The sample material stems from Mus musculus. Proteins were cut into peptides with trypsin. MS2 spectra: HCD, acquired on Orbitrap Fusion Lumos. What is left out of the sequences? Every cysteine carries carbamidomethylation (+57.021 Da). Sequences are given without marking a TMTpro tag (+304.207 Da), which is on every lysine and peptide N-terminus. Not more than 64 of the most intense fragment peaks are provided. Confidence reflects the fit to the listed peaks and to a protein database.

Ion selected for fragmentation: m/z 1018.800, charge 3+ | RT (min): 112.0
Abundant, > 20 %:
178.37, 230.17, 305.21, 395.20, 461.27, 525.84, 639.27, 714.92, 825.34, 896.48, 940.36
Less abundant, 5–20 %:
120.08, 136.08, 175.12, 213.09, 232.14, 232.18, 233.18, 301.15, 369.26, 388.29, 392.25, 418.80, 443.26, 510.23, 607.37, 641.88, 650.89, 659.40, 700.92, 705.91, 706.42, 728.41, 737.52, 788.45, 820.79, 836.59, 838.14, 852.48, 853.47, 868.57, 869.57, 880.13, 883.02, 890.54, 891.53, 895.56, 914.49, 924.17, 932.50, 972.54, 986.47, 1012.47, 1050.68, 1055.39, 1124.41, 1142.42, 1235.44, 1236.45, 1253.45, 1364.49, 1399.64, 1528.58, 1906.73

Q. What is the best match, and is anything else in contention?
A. {"KVVDYSQFQES(+79.97)DDADEDYGR": "almost certain, 99%"}

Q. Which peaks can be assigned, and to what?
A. 120.08 = immonium F, 136.08 = immonium Y, 175.12 = y1, 232.14 = y2, 305.21 = tag ion, 369.26 = b1++, 395.20 = y3, 418.80 = b2++, 510.23 = y4, 525.84 = b4++, 607.37 = b5++, 639.27 = y5, 641.88 = b6-H2O++, 650.89 = b6++, 705.91 = b7-H2O++, 706.42 = b7-H2O++ isotope, 714.92 = b7++, 737.52 = b1, 788.45 = b8++, 825.34 = y7, 836.59 = b2, 852.48 = b9++, 940.36 = y8, 1050.68 = b4, 1055.39 = y9, 1124.41 = y10-H3PO4, 1253.45 = y11-H3PO4, 1528.58 = y13-H3PO4, 1906.73 = y16-H3PO4

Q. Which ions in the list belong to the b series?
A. b1, b2, b4, b5, b6, b7, b8 and b9.

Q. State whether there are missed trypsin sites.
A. 1 missed, following K1.

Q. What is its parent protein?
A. Nuclear ubiquitous casein and cyclin-dependent kinase substrate 1 (Nucks1, Q80XU3), residues 9 to 28.

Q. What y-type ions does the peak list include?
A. y1, y2, y3, y4, y5, y7, y8 and y9.